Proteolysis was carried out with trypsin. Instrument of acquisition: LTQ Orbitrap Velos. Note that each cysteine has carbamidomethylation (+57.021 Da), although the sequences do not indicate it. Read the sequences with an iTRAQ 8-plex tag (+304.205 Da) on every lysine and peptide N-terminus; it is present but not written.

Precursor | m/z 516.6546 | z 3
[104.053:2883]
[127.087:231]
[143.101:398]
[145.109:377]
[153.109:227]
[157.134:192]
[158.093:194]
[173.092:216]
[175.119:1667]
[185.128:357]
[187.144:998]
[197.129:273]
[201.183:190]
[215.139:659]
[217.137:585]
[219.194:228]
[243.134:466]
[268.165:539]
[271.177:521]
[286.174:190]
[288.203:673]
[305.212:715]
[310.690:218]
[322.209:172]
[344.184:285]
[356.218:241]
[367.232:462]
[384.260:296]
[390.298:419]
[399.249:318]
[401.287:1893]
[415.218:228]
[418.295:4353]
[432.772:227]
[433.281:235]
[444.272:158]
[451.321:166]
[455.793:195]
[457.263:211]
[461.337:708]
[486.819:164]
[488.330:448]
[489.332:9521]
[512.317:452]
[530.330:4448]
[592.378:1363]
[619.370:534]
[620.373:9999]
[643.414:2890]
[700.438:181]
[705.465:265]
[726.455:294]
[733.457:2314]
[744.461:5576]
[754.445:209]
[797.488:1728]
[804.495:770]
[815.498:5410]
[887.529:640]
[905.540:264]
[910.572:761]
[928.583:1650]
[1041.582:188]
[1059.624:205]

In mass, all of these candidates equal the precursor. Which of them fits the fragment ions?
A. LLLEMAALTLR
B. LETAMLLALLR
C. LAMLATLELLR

Option C. Count of matched b and y ions: 3 for A, 4 for B and 16 for C.

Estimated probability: 0.99
Fragment matches: immonium M 104.053, int. LA-CO 157.134, y1-NH3 158.093, int. AT 173.092, y1 175.119, int. LA 185.128, int. TL-CO 187.144, int. TL-H2O 197.129, int. TL 215.139, int. LE 243.134, int. LAT-H2O 268.165, y2-NH3 271.177, int. LAT 286.174, y2 288.203, whole tag 305.212, y5²⁺ 322.209, int. TLE 344.184, int. LEL 356.218, y3-NH3 384.260, a1 390.298, y7-H2O²⁺ 399.249, y3 401.287, int. ATLE 415.218, b1 418.295, y8-H2O²⁺ 455.793, int. TLEL 457.263, a2 461.337, b2 489.332, y4-H2O 512.317, y4 530.330, a3 592.378, b3 620.373, y5 643.414, a4 705.465, y6-H2O 726.455, b4 733.457, y6 744.461, y7-H2O 797.488, b5 804.495, y7 815.498, b6-H2O 887.529, b6 905.540, y8-H2O 910.572, y8 928.583, y9 1059.624